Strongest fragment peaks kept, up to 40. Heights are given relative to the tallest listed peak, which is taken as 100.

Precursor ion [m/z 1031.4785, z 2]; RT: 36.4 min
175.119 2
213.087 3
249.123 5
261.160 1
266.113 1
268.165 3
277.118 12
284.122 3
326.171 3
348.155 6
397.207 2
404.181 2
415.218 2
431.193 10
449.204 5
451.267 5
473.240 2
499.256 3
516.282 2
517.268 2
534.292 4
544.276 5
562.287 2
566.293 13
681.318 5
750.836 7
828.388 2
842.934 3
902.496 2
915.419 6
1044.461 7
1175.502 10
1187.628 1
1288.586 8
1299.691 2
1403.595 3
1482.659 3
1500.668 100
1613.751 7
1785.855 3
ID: FEATLPDIMESFN(+0.98)DLYR, probability 0.99
Calculated mass: 2060.9401 Da | Explained intensity: 87% | Bonds covered: 13 of 16 | Neutral mass: 2060.942 Da | Residues the ladder does not order: F1-E2, P6-D7, L15-Y16
Ions assigned: 175.12 [y(1)], 213.09 [int. PD], 249.12 [a(2)], 277.12 [b(2)], 326.17 [int. LPD], 348.16 [b(3)], 415.22 [int. EATL], 431.19 [b(4)-H2O], 449.20 [b(4)], 451.27 [y(3)], 534.29 [a(5)], 544.28 [b(5)-H2O], 562.29 [b(5)], 566.29 [y(4)], 681.32 [y(5)], 750.84 [y(12)²⁺], 828.39 [y(6)], 915.42 [y(7)], 1044.46 [y(8)], 1175.50 [y(9)], 1288.59 [y(10)], 1482.66 [y(12)-H2O], 1500.67 [y(12)], 1613.75 [y(13)]

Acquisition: Taxon: Arabidopsis thaliana. Cleavage enzyme: trypsin.